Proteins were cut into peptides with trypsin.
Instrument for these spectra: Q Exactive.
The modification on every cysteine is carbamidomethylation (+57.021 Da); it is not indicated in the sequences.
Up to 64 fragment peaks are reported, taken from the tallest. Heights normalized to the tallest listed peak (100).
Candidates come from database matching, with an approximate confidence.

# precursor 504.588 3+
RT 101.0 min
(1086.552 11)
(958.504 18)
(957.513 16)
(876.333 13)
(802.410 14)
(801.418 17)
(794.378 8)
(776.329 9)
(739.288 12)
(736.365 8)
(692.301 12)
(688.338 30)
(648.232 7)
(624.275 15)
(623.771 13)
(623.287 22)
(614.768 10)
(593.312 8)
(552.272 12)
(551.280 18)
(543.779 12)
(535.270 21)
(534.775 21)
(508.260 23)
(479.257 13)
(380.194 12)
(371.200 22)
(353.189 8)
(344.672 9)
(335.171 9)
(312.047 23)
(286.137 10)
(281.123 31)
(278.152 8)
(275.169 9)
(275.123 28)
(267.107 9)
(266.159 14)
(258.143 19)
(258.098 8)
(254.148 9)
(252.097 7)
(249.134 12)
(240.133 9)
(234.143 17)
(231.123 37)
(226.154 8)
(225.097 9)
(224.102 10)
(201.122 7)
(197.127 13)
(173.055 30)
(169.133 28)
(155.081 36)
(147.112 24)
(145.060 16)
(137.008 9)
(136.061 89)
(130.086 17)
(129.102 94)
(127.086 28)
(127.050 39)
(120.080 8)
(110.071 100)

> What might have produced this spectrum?
GDGPVQ[Deamidated]GVIHFEQK
Est. probability: 99%
Competing matches: none in contention

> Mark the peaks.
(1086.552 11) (y9)
(958.504 18) (unassigned)
(957.513 16) (y8)
(876.333 13) (unassigned)
(802.410 14) (unassigned)
(801.418 17) (y6)
(794.378 8) (unassigned)
(776.329 9) (unassigned)
(739.288 12) (unassigned)
(736.365 8) (unassigned)
(692.301 12) (unassigned)
(688.338 30) (y5)
(648.232 7) (unassigned)
(624.275 15) (unassigned)
(623.771 13) (unassigned)
(623.287 22) (unassigned)
(614.768 10) (unassigned)
(593.312 8) (y10++)
(552.272 12) (unassigned)
(551.280 18) (y4)
(543.779 12) (y9++)
(535.270 21) (y9-NH3++)
(534.775 21) (y9-H2O++)
(508.260 23) (unassigned)
(479.257 13) (y8++)
(380.194 12) (unassigned)
(371.200 22) (unassigned)
(353.189 8) (unassigned)
(344.672 9) (y5++)
(335.171 9) (unassigned)
(312.047 23) (unassigned)
(286.137 10) (VQ[Deamidated]G internal)
(281.123 31) (unassigned)
(278.152 8) (unassigned)
(275.169 9) (y2)
(275.123 28) (unassigned)
(267.107 9) (unassigned)
(266.159 14) (unassigned)
(258.143 19) (y2-NH3)
(258.098 8) (unassigned)
(254.148 9) (GPV internal)
(252.097 7) (unassigned)
(249.134 12) (unassigned)
(240.133 9) (unassigned)
(234.143 17) (unassigned)
(231.123 37) (unassigned)
(226.154 8) (unassigned)
(225.097 9) (unassigned)
(224.102 10) (unassigned)
(201.122 7) (unassigned)
(197.127 13) (unassigned)
(173.055 30) (b2)
(169.133 28) (unassigned)
(155.081 36) (unassigned)
(147.112 24) (y1)
(145.060 16) (a2)
(137.008 9) (unassigned)
(136.061 89) (unassigned)
(130.086 17) (y1-NH3)
(129.102 94) (y1-H2O)
(127.086 28) (unassigned)
(127.050 39) (unassigned)
(120.080 8) (F immonium)
(110.071 100) (H immonium)

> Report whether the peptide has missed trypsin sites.
There are none.

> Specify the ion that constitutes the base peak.
The peak at m/z 110.071 is H immonium: the immonium ion of histidine.

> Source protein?
Superoxide dismutase [Cu-Zn] (Sod1, P07632, Rattus norvegicus), residues 11 to 24; the same sequence is also encoded elsewhere (other genes: 1).